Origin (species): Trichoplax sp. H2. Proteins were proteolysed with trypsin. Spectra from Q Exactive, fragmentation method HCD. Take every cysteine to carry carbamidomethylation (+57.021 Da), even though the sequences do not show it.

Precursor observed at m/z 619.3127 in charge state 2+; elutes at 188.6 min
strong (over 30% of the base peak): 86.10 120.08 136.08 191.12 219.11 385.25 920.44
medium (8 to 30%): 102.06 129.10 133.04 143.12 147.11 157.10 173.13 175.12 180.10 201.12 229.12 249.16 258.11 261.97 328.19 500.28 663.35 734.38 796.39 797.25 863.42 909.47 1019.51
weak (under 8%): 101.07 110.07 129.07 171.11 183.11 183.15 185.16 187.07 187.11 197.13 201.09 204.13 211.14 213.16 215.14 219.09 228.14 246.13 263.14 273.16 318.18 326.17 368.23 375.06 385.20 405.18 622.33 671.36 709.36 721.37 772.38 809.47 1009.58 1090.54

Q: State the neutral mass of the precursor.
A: Applying (m/z − 1.00728) × 2 yields 1236.611 Da.

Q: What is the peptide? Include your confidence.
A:
1) FAVGEAYN(deam)PIR, very high, 99%

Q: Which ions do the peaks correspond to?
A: 175.12 (y1), 385.25 (y3), 500.28 (y4), 663.35 (y5), 734.38 (y6), 863.42 (y7), 920.44 (y8), 1019.51 (y9), 1090.54 (y10), 219.11 (b2), 318.18 (b3), 368.23 (y3-NH3), 191.12 (a2), 129.10 (internal-VG-CO), 143.12 (internal-AV-CO), 157.10 (internal-VG), 171.11 (internal-AV), 183.15 (internal-PI-CO), 187.07 (internal-GE), 201.09 (internal-EA), 211.14 (internal-PI), 228.14 (internal-AVG), 258.11 (internal-GEA), 326.17 (internal-N(deam)PI), 86.10 (imm. L/I), 102.06 (imm. E), 120.08 (imm. F), 136.08 (imm. Y)